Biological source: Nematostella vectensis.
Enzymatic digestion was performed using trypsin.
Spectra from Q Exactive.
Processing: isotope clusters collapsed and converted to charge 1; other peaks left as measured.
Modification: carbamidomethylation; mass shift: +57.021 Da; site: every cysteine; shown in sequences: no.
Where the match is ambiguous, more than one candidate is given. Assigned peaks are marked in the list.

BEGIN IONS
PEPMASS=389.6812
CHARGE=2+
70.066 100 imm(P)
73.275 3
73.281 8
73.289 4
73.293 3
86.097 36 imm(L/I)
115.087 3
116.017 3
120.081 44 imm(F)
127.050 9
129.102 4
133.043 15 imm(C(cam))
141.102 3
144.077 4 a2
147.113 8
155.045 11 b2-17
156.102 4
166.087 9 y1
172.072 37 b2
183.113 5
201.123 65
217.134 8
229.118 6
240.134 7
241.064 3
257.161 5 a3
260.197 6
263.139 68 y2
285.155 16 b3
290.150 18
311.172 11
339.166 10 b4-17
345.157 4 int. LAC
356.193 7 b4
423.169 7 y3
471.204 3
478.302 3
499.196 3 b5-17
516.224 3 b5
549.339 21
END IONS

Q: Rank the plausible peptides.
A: GNLACPF
Est. probability: 95%

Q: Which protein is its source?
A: Uncharacterized protein (NEMVEDRAFT_v1g248489, A7T1D0), residues 46 to 52.

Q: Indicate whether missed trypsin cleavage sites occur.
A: None were missed.

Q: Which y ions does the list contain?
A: y1, y2 and y3.